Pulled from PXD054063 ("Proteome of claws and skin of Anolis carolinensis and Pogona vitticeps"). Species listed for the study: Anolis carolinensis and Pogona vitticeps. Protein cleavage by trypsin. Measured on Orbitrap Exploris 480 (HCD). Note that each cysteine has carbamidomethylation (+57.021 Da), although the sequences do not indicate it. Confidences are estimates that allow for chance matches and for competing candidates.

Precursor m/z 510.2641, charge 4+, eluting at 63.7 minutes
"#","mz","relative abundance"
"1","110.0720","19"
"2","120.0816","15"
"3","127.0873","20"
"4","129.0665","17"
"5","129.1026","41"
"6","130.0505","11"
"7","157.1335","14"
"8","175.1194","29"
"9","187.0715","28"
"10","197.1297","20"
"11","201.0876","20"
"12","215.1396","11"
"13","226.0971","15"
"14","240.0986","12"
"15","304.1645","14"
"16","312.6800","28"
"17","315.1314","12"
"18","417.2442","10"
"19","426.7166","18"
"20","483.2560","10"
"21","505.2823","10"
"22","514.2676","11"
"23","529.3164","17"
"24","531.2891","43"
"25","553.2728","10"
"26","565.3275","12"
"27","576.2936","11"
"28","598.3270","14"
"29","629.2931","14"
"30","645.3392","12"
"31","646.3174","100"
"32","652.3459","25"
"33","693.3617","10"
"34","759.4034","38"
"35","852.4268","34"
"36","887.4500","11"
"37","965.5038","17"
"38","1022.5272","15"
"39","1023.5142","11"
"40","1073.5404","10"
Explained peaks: y1 +R (175.12) | y2 +Q(+0.98) (304.16) | y3 +L (417.24) | y4 +N (531.29) | y5 +D (646.32) | y6 +I (759.40) | y7 +Q (887.45) | y9 +GE (1073.54) | b5 (553.27) | b6 +V (652.35) | b8 +AE (852.43) | b8²⁺ (426.72) | b9 +L (965.50) | b9²⁺ (483.26) | b10 +G (1022.53) | b11²⁺ +E (576.29) | y4-NH3 (514.27) | y5-NH3 (629.29) | AD internal (187.07) | AE internal (201.09) | GEQ internal (315.13) | imm(H) (110.07)
Peptide call: KHADTVAELGEQIDNLQ(+0.98)R [98%]
PTMs: deamidation on Q17 | Formula: C85H140N26O32 | Calculated mass: 2037.0127 Da | Precursor error: +7.2 ppm | Bond coverage: 12 of 17 | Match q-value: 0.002 | Residues whose order the peaks leave open: K1-T5, A7-E8